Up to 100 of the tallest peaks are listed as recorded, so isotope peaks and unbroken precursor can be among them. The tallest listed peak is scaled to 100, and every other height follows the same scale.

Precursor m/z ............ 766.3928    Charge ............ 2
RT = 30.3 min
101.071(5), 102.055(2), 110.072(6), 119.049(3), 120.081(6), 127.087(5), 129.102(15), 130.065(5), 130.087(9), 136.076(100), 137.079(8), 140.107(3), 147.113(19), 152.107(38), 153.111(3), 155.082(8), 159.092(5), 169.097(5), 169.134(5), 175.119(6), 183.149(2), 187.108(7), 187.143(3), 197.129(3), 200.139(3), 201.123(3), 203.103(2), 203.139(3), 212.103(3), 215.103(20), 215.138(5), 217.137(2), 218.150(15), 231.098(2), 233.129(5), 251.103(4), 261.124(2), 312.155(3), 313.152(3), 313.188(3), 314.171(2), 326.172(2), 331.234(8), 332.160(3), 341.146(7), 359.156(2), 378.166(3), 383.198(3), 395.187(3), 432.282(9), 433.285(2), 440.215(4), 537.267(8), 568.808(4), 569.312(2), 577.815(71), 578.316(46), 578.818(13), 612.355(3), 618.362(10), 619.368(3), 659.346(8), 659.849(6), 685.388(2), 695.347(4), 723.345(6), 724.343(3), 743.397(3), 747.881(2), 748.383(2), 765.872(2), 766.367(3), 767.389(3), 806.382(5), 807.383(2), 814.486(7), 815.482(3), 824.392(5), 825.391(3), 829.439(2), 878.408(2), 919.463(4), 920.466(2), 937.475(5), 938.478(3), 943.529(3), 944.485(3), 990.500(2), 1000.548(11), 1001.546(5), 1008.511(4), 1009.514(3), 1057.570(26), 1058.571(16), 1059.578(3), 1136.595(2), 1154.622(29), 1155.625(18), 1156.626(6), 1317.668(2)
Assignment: VDYPGGEK(cr)WTLAK
Estimated confidence: probable
Modified residues: crotonylation on K8
Calculated mass: 1530.7718 Da
Precursor mass error: -0.5 ppm
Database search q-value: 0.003
Protein: Trehalose-6-phosphate hydrolase (treC, P28904)
Position in protein: 282-294
Stretches of unproven order: V1-D2
Peak assignments:
m/z 136.076: Y immonium
m/z 577.815: y10^2
m/z 578.316: y10^2 isotope
m/z 1154.622: y10
m/z 1057.570: y9
m/z 215.103: b2
m/z 147.113: y1
m/z 1155.625: y10 isotope
m/z 1058.571: y9 isotope
m/z 129.102: y1-H2O
m/z 218.150: y2
m/z 578.818: y10^2 2nd isotope
m/z 1000.548: y8
m/z 618.362: y5
m/z 432.282: y4
m/z 130.087: y1-NH3
m/z 155.082: int PG
m/z 537.267: int PGGEK(cr)
m/z 659.346: y11^2
m/z 137.079: Y immonium isotope
m/z 331.234: y3
m/z 187.108: a2
m/z 341.146: int PGGE
m/z 814.486: y6
m/z 659.849: y11^2 isotope
m/z 723.345: int PGGEK(cr)W
m/z 1156.626: y10 2nd isotope
m/z 215.138: int TL
m/z 159.092: W immonium
m/z 1001.546: y8 isotope
m/z 233.129: int YP-CO
m/z 127.087: int PG-CO
m/z 568.808: y10-H2O^2
m/z 440.215: int GGEK(cr)
m/z 201.123: y2-NH3
m/z 212.103: int PGG
m/z 1059.578: y9 2nd isotope
m/z 200.139: y2-H2O
m/z 197.129: int TL-H2O
m/z 943.529: y7
m/z 378.166: b3
m/z 724.343: int PGGEK(cr)W isotope
m/z 187.143: int TL-CO
m/z 619.368: y5 isotope
m/z 261.124: int YP
m/z 569.312: y10-H2O^2 isotope
m/z 102.055: E immonium
m/z 433.285: y4 isotope
m/z 326.172: int EK(cr)

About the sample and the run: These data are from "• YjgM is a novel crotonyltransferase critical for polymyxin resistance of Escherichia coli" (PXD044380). The biological material was derived from Escherichia coli. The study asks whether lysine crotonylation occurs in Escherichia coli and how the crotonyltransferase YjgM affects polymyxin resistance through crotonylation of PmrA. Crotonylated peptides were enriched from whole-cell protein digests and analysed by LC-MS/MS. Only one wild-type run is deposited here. The sample: material: whole-cell protein; genotype: wild type; extract: crotonyl-lysine peptide enrichment. Digestion of the proteins employed trypsin. Acquisition: HCD on Q Exactive.